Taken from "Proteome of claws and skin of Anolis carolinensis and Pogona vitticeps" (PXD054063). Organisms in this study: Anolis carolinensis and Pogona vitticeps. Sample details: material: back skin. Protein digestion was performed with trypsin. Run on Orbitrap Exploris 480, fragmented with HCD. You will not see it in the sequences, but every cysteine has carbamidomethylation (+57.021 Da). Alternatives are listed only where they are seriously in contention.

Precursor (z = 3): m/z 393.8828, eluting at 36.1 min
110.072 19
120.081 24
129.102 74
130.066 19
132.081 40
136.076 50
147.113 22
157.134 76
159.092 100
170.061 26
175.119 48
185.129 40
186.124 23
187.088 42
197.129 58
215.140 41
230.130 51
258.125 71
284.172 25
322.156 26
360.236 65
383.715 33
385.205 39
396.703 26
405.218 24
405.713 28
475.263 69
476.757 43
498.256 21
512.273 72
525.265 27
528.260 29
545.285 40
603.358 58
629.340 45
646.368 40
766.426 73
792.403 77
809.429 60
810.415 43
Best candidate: [+43.0058]-IAWYKDGKR (confidence 50%); or IAWYK[+43.0058]DGKR (confidence 35%)
Localization is not certain.
Protein: Titin (TTN, A0ABM5EUM0); Protein positions: 1285-1293; Taxon: Pogona vitticeps; Neutral mass: 1178.627 Da
Annotation under the best match:
  129.102 a1
  136.076 imm Y
  159.092 imm W
  175.119 y1
  360.236 y3
  383.715 y6²⁺
  475.263 y4
  476.757 y7²⁺
  512.273 y8²⁺
  603.358 y5
  766.426 y6